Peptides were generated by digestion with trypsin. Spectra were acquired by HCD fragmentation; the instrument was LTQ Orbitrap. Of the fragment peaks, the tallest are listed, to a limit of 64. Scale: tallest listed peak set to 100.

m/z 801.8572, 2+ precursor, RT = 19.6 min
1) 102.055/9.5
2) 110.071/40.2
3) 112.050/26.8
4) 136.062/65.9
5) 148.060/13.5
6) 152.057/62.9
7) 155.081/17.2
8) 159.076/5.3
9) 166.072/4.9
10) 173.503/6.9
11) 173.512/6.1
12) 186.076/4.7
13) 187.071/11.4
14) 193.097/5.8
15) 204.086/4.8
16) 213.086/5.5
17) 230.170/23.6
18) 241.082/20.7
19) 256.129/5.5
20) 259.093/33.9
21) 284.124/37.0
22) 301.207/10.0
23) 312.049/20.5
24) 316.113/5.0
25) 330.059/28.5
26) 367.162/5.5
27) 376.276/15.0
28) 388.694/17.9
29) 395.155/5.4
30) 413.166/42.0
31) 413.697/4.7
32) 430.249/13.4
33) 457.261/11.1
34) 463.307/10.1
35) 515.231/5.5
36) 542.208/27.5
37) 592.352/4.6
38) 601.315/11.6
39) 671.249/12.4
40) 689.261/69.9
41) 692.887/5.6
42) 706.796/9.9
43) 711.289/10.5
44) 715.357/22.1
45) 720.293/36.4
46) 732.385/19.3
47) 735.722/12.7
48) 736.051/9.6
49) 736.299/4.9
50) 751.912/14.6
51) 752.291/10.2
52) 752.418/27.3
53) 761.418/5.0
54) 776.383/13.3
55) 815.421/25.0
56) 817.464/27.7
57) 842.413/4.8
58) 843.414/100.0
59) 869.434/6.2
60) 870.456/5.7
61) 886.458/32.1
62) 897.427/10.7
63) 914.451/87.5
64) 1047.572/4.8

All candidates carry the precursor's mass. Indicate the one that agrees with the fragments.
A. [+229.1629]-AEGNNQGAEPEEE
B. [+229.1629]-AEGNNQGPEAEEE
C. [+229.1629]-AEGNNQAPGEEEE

C
Count of matched b and y ions: 6 for A, 6 for B and 8 for C.

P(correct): 99%
Annotation:
148.060	y1
689.261	y6
301.207	b1
430.249	b2
601.315	b4
715.357	b5
843.414	b6
914.451	b7
259.093	y2-H2O
671.249	y6-H2O
897.427	b7-NH3
815.421	a6
886.458	a7
284.124	internal-PGE
316.113	internal-GEE
413.166	internal-PGEE
542.208	internal-PGEEE
102.055	Imm-E
230.170	intact tag